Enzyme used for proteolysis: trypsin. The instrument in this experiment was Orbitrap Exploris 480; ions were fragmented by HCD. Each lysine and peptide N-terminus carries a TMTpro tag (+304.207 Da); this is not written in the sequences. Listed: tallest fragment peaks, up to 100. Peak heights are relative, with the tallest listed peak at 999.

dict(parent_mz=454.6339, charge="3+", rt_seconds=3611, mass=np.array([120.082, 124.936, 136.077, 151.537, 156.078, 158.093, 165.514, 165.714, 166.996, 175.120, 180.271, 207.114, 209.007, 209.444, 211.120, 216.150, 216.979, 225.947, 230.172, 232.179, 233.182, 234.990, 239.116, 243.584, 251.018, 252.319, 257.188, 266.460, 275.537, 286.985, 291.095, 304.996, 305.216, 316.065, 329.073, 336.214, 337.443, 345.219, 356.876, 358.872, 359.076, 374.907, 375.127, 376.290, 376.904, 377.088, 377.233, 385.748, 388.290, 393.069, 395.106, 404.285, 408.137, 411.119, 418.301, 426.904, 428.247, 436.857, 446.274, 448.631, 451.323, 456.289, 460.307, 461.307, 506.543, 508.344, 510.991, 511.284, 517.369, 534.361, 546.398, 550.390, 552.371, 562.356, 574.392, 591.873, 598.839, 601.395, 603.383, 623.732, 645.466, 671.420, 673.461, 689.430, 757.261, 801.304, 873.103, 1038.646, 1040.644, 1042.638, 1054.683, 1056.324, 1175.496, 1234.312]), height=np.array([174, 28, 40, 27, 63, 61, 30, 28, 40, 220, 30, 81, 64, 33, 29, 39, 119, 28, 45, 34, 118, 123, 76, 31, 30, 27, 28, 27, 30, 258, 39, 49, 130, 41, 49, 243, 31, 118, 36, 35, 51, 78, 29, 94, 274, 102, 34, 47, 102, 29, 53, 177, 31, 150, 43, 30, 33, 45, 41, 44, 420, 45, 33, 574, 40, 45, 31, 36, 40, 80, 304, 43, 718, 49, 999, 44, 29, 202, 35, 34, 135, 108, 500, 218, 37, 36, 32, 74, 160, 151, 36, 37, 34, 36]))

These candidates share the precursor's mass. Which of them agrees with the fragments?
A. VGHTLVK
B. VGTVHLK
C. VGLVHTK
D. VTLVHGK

The peptide is VGLVHTK (C).

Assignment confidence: 0.95
Labelled peaks:
451.323  y1
552.371  y2
689.430  y3
345.219  y3²⁺
404.285  b1
461.307  b2
574.392  b3
673.461  b4
456.289  b6²⁺
534.361  y2-H2O
671.420  y3-H2O
336.214  y3-H2O²⁺
385.748  y4-H2O²⁺
376.290  a1
546.398  a3
645.466  a4
448.631  p-H2O³⁺
211.120  int. HT-CO
239.116  int. HT
305.216  cleaved tag